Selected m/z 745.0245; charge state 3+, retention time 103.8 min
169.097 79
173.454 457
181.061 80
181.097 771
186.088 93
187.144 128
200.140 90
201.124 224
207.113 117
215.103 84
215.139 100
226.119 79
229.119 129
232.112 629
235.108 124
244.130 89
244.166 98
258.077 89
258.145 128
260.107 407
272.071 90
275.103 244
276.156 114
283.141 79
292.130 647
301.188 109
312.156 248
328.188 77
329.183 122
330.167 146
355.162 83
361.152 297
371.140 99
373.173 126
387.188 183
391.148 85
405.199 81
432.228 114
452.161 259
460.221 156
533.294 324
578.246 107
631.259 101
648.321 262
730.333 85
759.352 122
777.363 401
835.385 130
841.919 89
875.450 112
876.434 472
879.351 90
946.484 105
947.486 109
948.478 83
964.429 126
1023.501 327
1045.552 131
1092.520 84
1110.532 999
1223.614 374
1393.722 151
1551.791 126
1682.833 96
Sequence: YQC[Carbamidomethyl]VMGTGLISFVEDKEEK [almost certain, 99%]
Modifications: carbamidomethylation on C3
Formula: C97H153N23O33S2
Calculated mass: 2232.0443 Da
Explained intensity: 62%
Cleavages seen: 14 of 18
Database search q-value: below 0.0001
Protein match: MFS transporter (HMPREF0397_1482, D5RE47)
Organism: Fusobacterium nucleatum
Observed mass: 2232.052 Da
Order taken from the database: Y1-Q2, G6-T7, G8-L9, E18-K19
Explained peaks: 276.156 [y(2)], 405.199 [y(3)], 533.294 [y(4)], 648.321 [y(5)], 777.363 [y(6)], 876.434 [y(7)], 1023.501 [y(8)], 1110.532 [y(9)], 1223.614 [y(10)], 1393.722 [y(12)], 1551.791 [y(14)], 1682.833 [y(15)], 841.919 [y(15)++], 292.130 [b(2)], 452.161 [b(3)], 258.145 [y(2)-H2O], 387.188 [y(3)-H2O], 759.352 [y(6)-H2O], 1092.520 [y(9)-H2O], 275.103 [b(2)-NH3], 879.351 [b(8)-H2O], 201.124 [internal IS], 207.113 [internal SF-CO], 229.119 [internal VE], 232.112 [internal C[Carbamidomethyl]V-CO], 235.108 [internal SF], 244.130 [internal DK], 260.107 [internal C[Carbamidomethyl]V], 329.183 [internal GTGL], 355.162 [internal EDK-H2O], 373.173 [internal EDK], 391.148 [internal C[Carbamidomethyl]VM]

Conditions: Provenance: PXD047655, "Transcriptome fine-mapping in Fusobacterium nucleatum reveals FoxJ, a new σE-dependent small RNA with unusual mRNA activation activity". The sample was taken from Fusobacterium nucleatum subsp. nucleatum ATCC 23726. Conditions of this sample: strain: ATCC 23726; material: cells; genome: NZ_CP028109.1. Proteins were subjected to digestion with trypsin. Spectra were acquired by HCD fragmentation; the instrument was Orbitrap Fusion.